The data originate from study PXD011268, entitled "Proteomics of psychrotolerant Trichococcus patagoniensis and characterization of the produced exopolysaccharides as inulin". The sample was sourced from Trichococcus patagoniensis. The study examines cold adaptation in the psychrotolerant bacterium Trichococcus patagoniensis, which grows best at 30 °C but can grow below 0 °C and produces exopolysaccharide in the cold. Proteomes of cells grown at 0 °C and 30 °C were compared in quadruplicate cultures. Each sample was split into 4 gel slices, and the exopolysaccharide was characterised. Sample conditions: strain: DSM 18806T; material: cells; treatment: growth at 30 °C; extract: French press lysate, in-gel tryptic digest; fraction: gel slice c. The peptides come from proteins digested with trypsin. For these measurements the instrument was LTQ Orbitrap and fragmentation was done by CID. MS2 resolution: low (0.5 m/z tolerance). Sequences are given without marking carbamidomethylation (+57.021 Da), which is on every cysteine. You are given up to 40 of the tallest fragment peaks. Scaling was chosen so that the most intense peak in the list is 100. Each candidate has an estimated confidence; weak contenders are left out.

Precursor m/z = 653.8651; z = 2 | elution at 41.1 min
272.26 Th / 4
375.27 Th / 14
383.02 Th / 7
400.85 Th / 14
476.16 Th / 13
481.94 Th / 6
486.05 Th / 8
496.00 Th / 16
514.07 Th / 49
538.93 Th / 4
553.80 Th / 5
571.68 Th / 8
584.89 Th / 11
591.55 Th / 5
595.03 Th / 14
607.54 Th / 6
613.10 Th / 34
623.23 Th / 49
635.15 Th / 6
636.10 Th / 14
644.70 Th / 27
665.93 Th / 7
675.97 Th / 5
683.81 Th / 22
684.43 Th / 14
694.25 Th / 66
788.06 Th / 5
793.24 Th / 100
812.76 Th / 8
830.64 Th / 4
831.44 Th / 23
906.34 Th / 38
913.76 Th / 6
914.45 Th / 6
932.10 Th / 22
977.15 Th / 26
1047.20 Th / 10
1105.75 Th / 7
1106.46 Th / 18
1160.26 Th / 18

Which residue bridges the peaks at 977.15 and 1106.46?
gap=129.31; residue=glutamate (E); residue mass=129.04

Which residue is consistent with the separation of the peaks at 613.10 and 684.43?
A difference of 71.33 is observed; it matches alanine (A), residue mass 71.04.

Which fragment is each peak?
375.27 -> y3+ | 476.16 -> y4+ | 623.23 -> y5+ | 694.25 -> y6+ | 793.24 -> y7+ | 906.34 -> y8+ | 977.15 -> y9+ | 1106.46 -> y10+ | 553.80 -> y10++ | 400.85 -> b4+ | 514.07 -> b5+ | 613.10 -> b6+ | 684.43 -> b7+ | 831.44 -> b8+ | 932.10 -> b9+ | 1047.20 -> b10+ | 1160.26 -> b11+ | 383.02 -> b4-H2O+ | 496.00 -> b5-H2O+ | 595.03 -> b6-H2O+ | 914.45 -> b9-H2O+ | 486.05 -> a5+ | 644.70 -> parent-H2O++

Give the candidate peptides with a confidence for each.
LSEAIVAFTDLK
Estimated probability: 0.99
Close rivals: -